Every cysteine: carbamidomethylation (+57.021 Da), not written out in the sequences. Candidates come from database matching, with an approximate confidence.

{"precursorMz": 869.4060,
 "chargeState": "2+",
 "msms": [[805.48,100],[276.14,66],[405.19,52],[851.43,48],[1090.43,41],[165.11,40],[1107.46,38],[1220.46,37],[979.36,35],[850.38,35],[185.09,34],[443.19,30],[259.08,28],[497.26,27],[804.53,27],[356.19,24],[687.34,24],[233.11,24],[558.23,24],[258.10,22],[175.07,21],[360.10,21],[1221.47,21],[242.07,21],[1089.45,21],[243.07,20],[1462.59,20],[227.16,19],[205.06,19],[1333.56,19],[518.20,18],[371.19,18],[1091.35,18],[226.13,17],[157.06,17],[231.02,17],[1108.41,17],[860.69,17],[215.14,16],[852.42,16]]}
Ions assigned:
242.07  y2
258.10  b2-18
259.08  b2-17
276.14  b2
356.19  y4
405.19  b3
443.19  y5
518.20  b4
558.23  y6
687.34  y7
850.38  y8
860.69  precursor-18^2+
979.36  y9
1089.45  y10-18
1090.43  y10-17
1091.35  y10-17 isotope
1107.46  y10
1108.41  y10 isotope
1220.46  y11
1221.47  y11 isotope
1333.56  y12
1462.59  y13
Top hit: FQELIQEYEDSGGSK[Label:13C(6)15N(2)], probability 99%
PTMs: a heavy SILAC label on K15
Molecular formula: C69[13C]6H112N16[15N]2O29
Intensity explained: 56%
Order not shown by the fragments: F1-Q2, S14-K15

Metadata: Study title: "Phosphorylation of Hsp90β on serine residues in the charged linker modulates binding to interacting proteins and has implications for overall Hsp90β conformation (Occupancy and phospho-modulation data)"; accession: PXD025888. organism=Homo sapiens. Data were collected on Orbitrap Fusion. Expect fragment mass errors of up to 0.5 m/z.